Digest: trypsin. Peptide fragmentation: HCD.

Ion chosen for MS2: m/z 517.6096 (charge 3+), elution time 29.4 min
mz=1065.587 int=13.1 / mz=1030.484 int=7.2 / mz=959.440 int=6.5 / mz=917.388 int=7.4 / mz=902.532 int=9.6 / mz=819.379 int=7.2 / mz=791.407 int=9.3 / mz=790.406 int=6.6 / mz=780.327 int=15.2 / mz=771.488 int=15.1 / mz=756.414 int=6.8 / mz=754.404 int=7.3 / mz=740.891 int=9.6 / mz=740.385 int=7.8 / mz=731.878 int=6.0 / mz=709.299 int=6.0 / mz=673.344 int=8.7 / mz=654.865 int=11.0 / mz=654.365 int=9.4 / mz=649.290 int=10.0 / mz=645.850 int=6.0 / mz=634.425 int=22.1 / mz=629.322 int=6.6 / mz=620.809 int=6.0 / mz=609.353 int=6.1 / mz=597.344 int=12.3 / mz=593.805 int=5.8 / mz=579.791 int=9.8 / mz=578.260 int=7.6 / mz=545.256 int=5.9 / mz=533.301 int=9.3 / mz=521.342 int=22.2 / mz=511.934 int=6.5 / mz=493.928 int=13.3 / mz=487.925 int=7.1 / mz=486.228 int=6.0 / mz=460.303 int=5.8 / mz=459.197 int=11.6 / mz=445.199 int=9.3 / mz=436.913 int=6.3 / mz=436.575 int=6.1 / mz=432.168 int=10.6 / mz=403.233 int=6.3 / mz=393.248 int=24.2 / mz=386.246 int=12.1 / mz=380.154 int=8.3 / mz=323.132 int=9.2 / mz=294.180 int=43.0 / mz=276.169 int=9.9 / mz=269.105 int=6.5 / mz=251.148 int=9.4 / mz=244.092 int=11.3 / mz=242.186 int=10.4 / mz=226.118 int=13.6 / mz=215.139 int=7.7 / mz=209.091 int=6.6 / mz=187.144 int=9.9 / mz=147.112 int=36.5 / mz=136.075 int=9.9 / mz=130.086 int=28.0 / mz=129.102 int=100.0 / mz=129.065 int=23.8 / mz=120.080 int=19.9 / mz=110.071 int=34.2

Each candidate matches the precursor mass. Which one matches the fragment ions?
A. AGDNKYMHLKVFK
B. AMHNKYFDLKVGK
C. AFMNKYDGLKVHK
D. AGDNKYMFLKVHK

A (AGDNKYMHLKVFK). b and y ions with a match: 22 for A, 2 for B, 2 for C and 14 for D.

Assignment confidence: confident
Fragment matches: 110.07 [H immonium]; 120.08 [F immonium]; 129.07 [b2]; 129.10 [y1-H2O]; 130.09 [y1-NH3]; 136.08 [Y immonium]; 147.11 [y1]; 242.19 [internal LK]; 244.09 [b3]; 251.15 [internal HL]; 269.11 [internal MH]; 276.17 [y2-H2O]; 294.18 [y2]; 386.25 [y6 2+]; 393.25 [y3]; 432.17 [internal YMH]; 459.20 [b8 2+]; 486.23 [b5]; 493.93 [y12 3+]; 511.93 [parent-NH3 3+]; 521.34 [y4]; 533.30 [y8 2+]; 579.79 [b10 2+]; 597.34 [y9 2+]; 620.81 [b11-NH3 2+]; 629.32 [b11 2+]; 634.43 [y5]; 645.85 [y10-NH3 2+]; 649.29 [b6]; 654.37 [y10 2+]; 654.87 [y10 2+ M+1]; 731.88 [y12-NH3 2+]; 740.39 [y12 2+]; 740.89 [y12 2+ M+1]; 771.49 [y6]; 780.33 [b7]; 902.53 [y7]; 917.39 [b8]; 1065.59 [y8]